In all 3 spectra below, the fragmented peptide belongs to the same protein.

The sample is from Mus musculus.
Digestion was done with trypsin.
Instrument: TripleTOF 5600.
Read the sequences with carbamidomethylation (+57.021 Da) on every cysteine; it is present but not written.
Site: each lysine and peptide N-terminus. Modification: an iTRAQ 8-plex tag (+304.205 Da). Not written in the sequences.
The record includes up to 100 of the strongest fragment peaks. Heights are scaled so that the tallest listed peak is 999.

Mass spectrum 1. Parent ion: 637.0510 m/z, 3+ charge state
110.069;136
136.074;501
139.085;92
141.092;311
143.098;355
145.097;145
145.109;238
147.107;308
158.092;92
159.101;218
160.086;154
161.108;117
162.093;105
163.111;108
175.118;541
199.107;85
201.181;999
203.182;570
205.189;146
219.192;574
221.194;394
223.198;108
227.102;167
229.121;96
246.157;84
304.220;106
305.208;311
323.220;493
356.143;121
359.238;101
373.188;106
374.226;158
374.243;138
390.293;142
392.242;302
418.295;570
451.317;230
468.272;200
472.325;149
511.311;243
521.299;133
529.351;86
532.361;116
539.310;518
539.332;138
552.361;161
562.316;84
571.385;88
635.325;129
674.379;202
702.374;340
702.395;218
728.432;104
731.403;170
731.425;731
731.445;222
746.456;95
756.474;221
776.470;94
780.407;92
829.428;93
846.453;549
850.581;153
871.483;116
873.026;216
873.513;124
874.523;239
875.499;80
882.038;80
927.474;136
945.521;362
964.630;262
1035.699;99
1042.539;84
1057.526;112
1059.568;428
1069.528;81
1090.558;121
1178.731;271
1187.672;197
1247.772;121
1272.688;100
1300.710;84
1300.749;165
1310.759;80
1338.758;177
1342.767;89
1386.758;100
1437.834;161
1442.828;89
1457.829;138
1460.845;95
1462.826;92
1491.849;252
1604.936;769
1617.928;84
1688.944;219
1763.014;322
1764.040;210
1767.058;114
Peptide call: IKNVDCVLLAR (99%)
What each peak is:
m/z 731.43: y6
m/z 418.30: b1
m/z 846.45: y7
m/z 175.12: y1
m/z 1059.57: y9
m/z 945.52: y8
m/z 1178.73: b5
m/z 964.63: b3
m/z 1491.85: y10
m/z 1338.76: b6
m/z 1437.83: b7
m/z 850.58: b2
m/z 472.33: y4
m/z 532.36: b4++
m/z 373.19: internal CVL
m/z 359.24: y3
m/z 829.43: y7-NH3
m/z 158.09: y1-NH3
m/z 571.39: y5
m/z 246.16: y2
m/z 1042.54: y9-NH3
m/z 1310.76: a6

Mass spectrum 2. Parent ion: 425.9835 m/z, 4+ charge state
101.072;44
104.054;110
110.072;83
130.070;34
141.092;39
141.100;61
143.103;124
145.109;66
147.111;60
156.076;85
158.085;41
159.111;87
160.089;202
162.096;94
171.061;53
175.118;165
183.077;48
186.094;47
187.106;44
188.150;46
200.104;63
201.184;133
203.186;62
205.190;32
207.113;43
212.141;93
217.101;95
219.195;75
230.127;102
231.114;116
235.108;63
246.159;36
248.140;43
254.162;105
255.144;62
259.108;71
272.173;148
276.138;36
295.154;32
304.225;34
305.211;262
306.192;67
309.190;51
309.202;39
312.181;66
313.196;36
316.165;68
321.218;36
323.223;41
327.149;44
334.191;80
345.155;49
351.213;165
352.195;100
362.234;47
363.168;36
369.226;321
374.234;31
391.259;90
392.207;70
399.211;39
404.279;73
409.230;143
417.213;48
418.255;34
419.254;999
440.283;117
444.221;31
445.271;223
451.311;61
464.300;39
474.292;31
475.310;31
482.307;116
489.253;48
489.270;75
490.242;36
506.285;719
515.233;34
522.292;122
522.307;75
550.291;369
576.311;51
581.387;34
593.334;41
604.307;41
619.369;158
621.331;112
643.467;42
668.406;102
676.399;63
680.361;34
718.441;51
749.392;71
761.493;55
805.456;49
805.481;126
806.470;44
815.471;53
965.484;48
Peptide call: NMAQFSVLPPRH (99%)
What each peak is:
m/z 419.25: b1
m/z 506.29: y4
m/z 550.29: b2
m/z 305.21: intact tag
m/z 351.21: y6-NH3++
m/z 619.37: y5
m/z 409.23: y3
m/z 621.33: b3
m/z 104.05: M immonium
m/z 391.26: a1
m/z 156.08: y1
m/z 110.07: H immonium
m/z 522.31: a2
m/z 749.39: b4
m/z 392.21: y3-NH3
m/z 312.18: y2
m/z 718.44: y6
m/z 576.31: y10++
m/z 345.16: internal QFS-H2O
m/z 805.46: y7
m/z 489.25: y4-NH3
m/z 965.48: b6-H2O
m/z 101.07: Q immonium
m/z 593.33: a3
m/z 604.31: b3-NH3
m/z 464.30: internal LPPR
m/z 363.17: internal QFS
m/z 295.15: y2-NH3

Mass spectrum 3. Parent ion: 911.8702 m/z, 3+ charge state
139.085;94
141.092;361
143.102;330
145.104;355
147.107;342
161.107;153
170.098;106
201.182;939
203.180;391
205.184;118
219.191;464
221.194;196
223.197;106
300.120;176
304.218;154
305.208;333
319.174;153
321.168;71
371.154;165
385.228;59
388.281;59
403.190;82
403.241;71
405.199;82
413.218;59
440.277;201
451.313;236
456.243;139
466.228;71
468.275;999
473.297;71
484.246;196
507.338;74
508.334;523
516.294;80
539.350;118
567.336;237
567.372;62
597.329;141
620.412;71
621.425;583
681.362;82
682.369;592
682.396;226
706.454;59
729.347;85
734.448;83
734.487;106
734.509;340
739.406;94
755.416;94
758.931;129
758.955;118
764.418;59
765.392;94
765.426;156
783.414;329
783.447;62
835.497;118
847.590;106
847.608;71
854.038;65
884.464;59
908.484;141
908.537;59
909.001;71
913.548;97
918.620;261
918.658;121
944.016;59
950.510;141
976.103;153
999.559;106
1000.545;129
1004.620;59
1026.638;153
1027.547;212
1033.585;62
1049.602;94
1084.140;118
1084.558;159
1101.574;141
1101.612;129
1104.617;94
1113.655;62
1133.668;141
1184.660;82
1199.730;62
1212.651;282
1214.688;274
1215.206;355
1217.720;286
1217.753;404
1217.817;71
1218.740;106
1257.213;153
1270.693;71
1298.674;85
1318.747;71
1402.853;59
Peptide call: YVDTPFGKPSDALILGK (99%)
What each peak is:
m/z 468.28: b1
m/z 682.37: b3
m/z 621.43: y3
m/z 508.33: y2
m/z 1217.75: y9
m/z 734.51: y4
m/z 783.41: b4
m/z 918.62: y6
m/z 567.34: b2
m/z 451.31: y1
m/z 1027.55: b6
m/z 440.28: a1
m/z 300.12: internal PSD
m/z 371.15: internal PSDA
m/z 1084.56: b7
m/z 976.10: y13++
m/z 1026.64: y14++
m/z 908.48: b11++
m/z 1133.67: y16++
m/z 758.93: b8++
m/z 1000.55: b13++
m/z 539.35: a2
m/z 1084.14: y15++
m/z 847.59: y5
m/z 1104.62: b15-H2O++
m/z 734.45: internal PFGK
m/z 854.04: y11++
m/z 1113.66: b15++
m/z 1199.73: y9-H2O
m/z 944.02: b12++

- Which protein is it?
  S-methyl-5'-thioadenosine phosphorylase (Mtap, Q9CQ65).

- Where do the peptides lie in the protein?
  YVDTPFGKPSDALILGK (33-49), IKNVDCVLLAR (50-60), NMAQFSVLPPRH (272-283).

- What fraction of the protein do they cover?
  Residues covered: 40; residues in the protein: 283; coverage: 14%.